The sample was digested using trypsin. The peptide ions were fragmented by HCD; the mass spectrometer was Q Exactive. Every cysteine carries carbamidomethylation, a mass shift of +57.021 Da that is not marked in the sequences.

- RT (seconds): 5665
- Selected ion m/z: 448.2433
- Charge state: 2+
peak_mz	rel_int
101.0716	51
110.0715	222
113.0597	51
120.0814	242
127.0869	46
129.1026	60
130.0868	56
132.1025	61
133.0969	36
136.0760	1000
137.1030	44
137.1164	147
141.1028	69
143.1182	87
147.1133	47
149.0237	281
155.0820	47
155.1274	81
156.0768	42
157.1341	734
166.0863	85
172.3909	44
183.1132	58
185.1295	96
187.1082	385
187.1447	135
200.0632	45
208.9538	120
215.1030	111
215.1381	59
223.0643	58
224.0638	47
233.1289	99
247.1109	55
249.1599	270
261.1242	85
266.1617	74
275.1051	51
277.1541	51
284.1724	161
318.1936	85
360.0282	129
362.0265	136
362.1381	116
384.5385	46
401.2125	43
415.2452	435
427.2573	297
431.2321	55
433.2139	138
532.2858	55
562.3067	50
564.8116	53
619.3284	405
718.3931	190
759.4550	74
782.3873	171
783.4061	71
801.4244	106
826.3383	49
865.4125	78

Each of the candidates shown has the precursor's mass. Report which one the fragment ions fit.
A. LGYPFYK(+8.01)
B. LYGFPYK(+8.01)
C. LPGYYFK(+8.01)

Best fit: B
b and y ions with a match: 5 for A, 7 for B and 3 for C.

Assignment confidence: almost certain, 99%
Matched peaks: 155.1274 = y1 +K(+8.01), 318.1936 = y2 +Y, 415.2452 = y3 +P, 562.3067 = y4 +F, 619.3284 = y5 +G, 782.3873 = y6 +Y, 277.1541 = b2 +LY, 137.1164 = y1-H2O, 249.1599 = a2, 120.0814 = Imm-F, 136.0760 = Imm-Y